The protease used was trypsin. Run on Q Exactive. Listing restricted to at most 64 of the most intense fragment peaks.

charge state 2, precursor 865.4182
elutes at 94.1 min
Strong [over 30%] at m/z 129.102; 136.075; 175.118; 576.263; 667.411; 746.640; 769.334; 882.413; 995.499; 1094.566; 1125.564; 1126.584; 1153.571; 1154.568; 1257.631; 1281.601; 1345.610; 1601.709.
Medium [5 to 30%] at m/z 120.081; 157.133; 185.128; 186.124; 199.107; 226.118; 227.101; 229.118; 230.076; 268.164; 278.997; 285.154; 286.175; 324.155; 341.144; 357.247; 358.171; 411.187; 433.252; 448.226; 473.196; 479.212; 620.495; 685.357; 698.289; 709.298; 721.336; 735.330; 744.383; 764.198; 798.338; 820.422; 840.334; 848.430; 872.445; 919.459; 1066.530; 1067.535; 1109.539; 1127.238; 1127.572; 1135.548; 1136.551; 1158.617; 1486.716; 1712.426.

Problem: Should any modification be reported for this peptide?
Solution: Yep: carbamidomethylation on C11.

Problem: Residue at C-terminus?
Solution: Arginine, symbol R.

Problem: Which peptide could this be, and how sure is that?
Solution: KDNDYVIIATC[Carbamidomethyl]FDR
Assignment confidence: confident

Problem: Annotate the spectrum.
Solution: imm(F) (120.081); imm(Y) (136.075); y1 (175.118); b2-H2O (226.118); b2-NH3 (227.101); internal-IAT-H2O (268.164); internal-IAT (286.175); b3-NH3 (341.144); b3 (358.171); b4 (473.196); y5 (698.289); b6 (735.330); y6 (769.334); a7 (820.422); b7 (848.430); y7 (882.413); y8 (995.499); y9 (1094.566); y10 (1257.631); y12 (1486.716); y13 (1601.709)

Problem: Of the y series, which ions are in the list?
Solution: y1, y5, y6, y7, y8, y9, y10, y12 and y13.

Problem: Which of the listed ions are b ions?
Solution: b3, b4, b6 and b7.